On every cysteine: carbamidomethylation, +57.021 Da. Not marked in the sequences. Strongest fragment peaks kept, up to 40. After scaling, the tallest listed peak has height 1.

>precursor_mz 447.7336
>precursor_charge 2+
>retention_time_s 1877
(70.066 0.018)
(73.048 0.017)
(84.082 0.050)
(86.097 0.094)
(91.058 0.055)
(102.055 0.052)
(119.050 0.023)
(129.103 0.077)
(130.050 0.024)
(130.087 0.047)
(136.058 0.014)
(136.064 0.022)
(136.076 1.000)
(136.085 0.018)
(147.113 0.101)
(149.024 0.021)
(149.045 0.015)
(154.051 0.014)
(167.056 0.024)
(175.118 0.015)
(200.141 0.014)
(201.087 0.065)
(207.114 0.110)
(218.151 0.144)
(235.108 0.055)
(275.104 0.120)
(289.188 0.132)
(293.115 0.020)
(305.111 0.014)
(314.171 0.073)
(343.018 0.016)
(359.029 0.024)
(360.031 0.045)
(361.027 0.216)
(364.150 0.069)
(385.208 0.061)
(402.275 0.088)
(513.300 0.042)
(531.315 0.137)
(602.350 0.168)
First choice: [Acetyl]-SYAEIAAK, probability 99%
PTMs: acetylation on the N-terminus
Monoisotopic mass: 893.4494 Da
Error: +3.6 ppm
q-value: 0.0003
From protein: Mitochondrial outer membrane protein OM14 C-terminal domain-containing protein (SMACR_05635, A0A8S8ZIN9)
Location: 2-9
Species: Sordaria macrospora
Annotation:
* 147.11 = y(1)
* 218.15 = y(2)
* 289.19 = y(3)
* 402.28 = y(4)
* 531.32 = y(5)
* 602.35 = y(6)
* 130.05 = b(1)
* 293.12 = b(2)
* 364.15 = b(3)
* 129.10 = y(1)-H2O
* 130.09 = y(1)-NH3
* 200.14 = y(2)-H2O
* 513.30 = y(5)-H2O
* 275.10 = b(2)-H2O
* 102.06 = a(1)
* 201.09 = internal-AE
* 207.11 = internal-YA-CO
* 235.11 = internal-YA
* 314.17 = internal-AEI
* 385.21 = internal-AEIA
* 84.08 = imm(K-NH3)
* 86.10 = imm(L/I)
* 136.08 = imm(Y)

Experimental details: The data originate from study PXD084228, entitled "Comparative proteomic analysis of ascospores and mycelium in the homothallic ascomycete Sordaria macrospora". In terms of species, the sample is from Sordaria macrospora. Sample conditions: genotype: wild type; medium: SWG medium. Peptides were produced with trypsin as the protease. Note that the data were acquired on Q Exactive HF with HCD fragmentation.